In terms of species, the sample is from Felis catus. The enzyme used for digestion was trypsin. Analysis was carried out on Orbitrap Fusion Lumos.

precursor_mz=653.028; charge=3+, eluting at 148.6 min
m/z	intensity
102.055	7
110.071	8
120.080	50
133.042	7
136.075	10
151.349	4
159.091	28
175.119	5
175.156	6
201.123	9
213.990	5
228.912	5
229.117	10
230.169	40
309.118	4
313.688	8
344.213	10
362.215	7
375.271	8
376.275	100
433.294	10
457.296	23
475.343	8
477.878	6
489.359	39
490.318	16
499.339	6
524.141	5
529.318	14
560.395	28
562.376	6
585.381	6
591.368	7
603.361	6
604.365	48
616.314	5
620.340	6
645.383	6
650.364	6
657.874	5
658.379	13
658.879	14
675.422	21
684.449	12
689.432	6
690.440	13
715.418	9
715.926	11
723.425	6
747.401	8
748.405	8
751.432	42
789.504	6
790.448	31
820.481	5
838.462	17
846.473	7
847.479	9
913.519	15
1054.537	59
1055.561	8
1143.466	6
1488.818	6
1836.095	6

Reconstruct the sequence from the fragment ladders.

With m/z 653.028 and charge 3+, the precursor has a neutral mass of 1956.062 Da.

From a start of water plus a proton (19.018), the y ions read from the C-terminal end:
y1 376.275: +357.257 = K(+229.16)
y2 489.359: +113.084 = L/I
y3 560.395: +71.036 = A
y4 675.422: +115.027 = D
y5 790.448: +115.026 = D
How far from the last y ion to MH+? 1166.62 = a gap of unknown composition

The b ladder begins at 1.007 (a proton) and is read from the N-terminus:
b1 344.213: +343.206 = N with the terminal +229.16
b2 457.296: +113.083 = L/I
b3 604.365: +147.069 = F
b4 751.432: +147.067 = F
b5 838.462: +87.030 = S
b7 1054.537: +216.075 = a gap (could be D + T, or E + S, in either order)

From b 1054.537, y 790.448 and the neutral mass: 113.09 = L/I

Partial sequence: [TMT6plex]-NLFFS<gap 216.075>LDDALK[TMT6plex]. L = Leu or Ile.

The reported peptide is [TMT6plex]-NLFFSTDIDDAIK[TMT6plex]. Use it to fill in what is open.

- TD: calculated 216.075, observed 216.075
Calculated mass 1956.061 Da; observed 1956.062 Da.

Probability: 0.99
Peak annotations: 120.080 (immonium F), 201.123 (internal-DI-CO), 229.117 (internal-DI), 230.169 (whole tag), 344.213 (b1), 376.275 (y1), 457.296 (b2), 489.359 (y2), 560.395 (y3), 604.365 (b3), 675.422 (y4), 751.432 (b4), 790.448 (y5), 838.462 (b5), 1054.537 (b7)